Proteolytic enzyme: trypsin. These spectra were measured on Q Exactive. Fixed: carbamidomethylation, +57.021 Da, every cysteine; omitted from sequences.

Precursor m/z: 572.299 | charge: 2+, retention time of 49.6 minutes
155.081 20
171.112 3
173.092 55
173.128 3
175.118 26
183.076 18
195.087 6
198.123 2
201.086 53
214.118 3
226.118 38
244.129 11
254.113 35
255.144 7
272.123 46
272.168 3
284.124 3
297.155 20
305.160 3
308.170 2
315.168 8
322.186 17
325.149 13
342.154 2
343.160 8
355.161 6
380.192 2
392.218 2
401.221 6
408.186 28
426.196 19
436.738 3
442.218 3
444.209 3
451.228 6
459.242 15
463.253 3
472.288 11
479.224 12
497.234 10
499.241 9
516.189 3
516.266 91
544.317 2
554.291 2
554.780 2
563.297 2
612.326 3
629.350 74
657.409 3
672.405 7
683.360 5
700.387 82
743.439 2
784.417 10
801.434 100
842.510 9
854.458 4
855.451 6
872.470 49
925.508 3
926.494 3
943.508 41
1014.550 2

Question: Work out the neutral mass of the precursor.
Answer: The neutral mass is 1142.583 Da, from (m/z − 1.00728) × 2.

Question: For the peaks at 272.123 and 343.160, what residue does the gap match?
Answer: Difference 71.037, in line with alanine (A) (residue mass 71.037).

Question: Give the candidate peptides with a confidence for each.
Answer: EAAATALGHFR, secure, 99%

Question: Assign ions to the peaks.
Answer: internal LG 171.112; a2 173.092; y1 175.118; b2-H2O 183.076; internal GH 195.087; b2 201.086; internal AAA 214.118; a3 244.129; b3-H2O 254.113; b3 272.123; y2-NH3 305.160; internal LGH 308.170; a4 315.168; y2 322.186; b4-H2O 325.149; internal GHF 342.154; b4 343.160; y7-H2O^2 392.218; y7^2 401.221; b5-H2O 426.196; y8^2 436.738; y3-NH3 442.218; b5 444.209; y3 459.242; y9-H2O^2 463.253; b6-H2O 497.234; y4-NH3 499.241; y4 516.266; p-H2O^2 563.297; y5-NH3 612.326; y5 629.350; y6-NH3 683.360; y6 700.387; y7 801.434; y8-H2O 854.458; y8-NH3 855.451; y8 872.470; y9 943.508; y10 1014.550

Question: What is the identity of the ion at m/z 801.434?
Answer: At m/z 801.434: y7, corresponding to the last 7 residues (TALGHFR), charge 1+.

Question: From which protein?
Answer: HEAT repeat domain-containing protein (NSPZN2_11467, A0ABM8QUN7, Nitrospira defluvii), residues 323 to 333; the same sequence is also encoded elsewhere (other genes: 1).

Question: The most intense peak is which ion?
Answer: That's y7 at m/z 801.434, in other words the last 7 residues (TALGHFR), charge 1+.